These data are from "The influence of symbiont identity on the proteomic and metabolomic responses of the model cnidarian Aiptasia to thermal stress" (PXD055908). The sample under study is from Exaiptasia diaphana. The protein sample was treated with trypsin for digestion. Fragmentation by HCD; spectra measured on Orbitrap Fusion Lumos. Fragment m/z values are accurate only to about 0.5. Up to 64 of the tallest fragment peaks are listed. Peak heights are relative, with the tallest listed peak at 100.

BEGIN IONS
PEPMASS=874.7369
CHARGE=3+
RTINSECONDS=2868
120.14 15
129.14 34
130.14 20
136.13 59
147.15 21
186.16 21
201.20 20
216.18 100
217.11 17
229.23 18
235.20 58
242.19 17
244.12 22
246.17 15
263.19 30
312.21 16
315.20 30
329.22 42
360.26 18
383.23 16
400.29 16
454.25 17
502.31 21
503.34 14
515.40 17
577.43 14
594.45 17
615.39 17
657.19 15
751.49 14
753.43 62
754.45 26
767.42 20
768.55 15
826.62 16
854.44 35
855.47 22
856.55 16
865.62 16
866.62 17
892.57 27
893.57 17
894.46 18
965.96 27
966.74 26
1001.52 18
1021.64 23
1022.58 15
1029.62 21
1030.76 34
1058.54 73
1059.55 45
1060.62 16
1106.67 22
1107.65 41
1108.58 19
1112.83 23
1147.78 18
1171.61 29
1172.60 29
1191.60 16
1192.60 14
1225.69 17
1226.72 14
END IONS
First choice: TNIAYEGSEDDDSPVHGAAVSFNVK
Chance of being right: 0.99
PTMs: none
Elemental formula: C112H168N30O43
Theoretical neutral mass: 2621.1882 Da
Precursor mass error: +0.3 ppm
Bond coverage: 13 of 24
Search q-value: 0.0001
Order not shown by the fragments: T1-N2, E6-D12, P14-V15, G17-V20
Assigned peaks: b2+ = 216.18; b21++ = 1058.54; imm(Y) = 136.13; b3+ = 329.22; y20++ = 1030.76; y1-H2O+ = 129.14; y9+ = 892.57; y1+ = 147.15; y10+ = 1029.62; y3+ = 360.26; y2-NH3+ = 229.23; y22++ = 1147.78; y12+ = 1225.69; y10++ or y15+++ = 515.40; y5+ = 594.45; y9+ M+1 = 893.57; b4+ = 400.29; b3-NH3+ = 312.21; y13++ = 657.19; y2+ = 246.17; imm(F) = 120.14; y12+ M+1 = 1226.72; y5-NH3+ = 577.43